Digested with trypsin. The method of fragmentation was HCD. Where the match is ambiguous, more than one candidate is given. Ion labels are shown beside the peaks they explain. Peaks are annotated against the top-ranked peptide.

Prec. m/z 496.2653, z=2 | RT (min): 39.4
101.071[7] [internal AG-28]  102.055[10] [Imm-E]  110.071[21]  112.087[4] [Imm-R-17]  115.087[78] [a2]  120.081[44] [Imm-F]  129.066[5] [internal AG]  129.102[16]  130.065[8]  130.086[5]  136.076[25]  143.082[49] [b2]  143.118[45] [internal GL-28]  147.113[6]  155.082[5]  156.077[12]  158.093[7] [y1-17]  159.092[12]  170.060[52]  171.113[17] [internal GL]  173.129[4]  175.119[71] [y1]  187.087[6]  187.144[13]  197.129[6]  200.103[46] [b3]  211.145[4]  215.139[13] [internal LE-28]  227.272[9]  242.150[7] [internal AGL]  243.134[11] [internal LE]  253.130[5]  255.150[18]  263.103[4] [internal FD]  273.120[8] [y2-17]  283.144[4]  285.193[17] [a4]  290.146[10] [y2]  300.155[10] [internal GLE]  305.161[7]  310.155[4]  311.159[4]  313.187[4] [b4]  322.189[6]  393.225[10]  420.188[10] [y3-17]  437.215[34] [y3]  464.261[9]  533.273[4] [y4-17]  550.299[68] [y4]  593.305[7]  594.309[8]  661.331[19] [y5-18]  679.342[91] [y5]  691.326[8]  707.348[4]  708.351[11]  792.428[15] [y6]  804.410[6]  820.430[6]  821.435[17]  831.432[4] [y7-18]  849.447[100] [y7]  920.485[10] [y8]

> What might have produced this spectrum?
AAGLELFDR
Confidence in the match: 0.99

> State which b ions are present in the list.
b2, b3 and b4.

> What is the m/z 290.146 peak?
The ion observed at m/z 290.146 is y2. It represents the last 2 residues (DR), charge 1+.

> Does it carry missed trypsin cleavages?
There are none.

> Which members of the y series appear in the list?
y1, y2, y3, y4, y5, y6, y7 and y8.